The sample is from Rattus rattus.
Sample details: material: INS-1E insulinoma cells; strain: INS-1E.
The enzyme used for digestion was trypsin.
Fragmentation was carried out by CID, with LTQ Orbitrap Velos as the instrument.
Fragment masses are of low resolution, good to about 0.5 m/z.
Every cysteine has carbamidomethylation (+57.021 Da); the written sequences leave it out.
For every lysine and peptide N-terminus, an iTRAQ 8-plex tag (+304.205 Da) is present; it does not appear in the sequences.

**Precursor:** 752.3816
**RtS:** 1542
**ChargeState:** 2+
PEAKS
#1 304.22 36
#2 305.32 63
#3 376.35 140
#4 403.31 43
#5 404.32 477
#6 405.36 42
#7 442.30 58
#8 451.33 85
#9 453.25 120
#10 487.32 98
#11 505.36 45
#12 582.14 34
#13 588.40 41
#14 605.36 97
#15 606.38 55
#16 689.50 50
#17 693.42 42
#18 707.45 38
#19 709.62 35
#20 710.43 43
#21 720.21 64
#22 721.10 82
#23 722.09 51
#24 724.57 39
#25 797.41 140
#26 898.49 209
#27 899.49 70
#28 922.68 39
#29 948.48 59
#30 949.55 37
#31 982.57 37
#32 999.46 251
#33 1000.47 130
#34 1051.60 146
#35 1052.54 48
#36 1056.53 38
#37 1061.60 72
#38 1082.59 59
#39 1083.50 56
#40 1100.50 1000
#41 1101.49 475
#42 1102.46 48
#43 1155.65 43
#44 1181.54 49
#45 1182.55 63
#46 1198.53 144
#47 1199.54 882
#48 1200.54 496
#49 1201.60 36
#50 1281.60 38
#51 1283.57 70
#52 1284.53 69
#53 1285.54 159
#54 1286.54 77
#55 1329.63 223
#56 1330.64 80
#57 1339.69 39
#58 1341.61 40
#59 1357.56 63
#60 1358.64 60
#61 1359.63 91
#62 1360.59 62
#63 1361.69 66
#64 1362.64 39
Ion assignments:
a1: 376.35
b1: 404.32
b1 isotope: 405.36
y3: 453.25
b2-H2O: 487.32
b2: 505.36
y4: 582.14
b3-H2O: 588.40
b3: 606.38
b4-H2O: 689.50
y5-NH3: 693.42
b4: 707.45
y5: 710.43
y6: 797.41
y7: 898.49
y7 isotope: 899.49
b6: 922.68
y8: 999.46
y8 isotope: 1000.47
b7: 1051.60
b7 isotope: 1052.54
y9-H2O: 1082.59
y9: 1100.50
y9 isotope: 1101.49
b9: 1329.63
b9 isotope: 1330.64
Ranked matches:
  VTTTSQEYDR: very strong
Modifications: only the fixed ones | Formula: C56[13C]7H102N17[15N]O24 | Calculated mass: 1502.7520 Da | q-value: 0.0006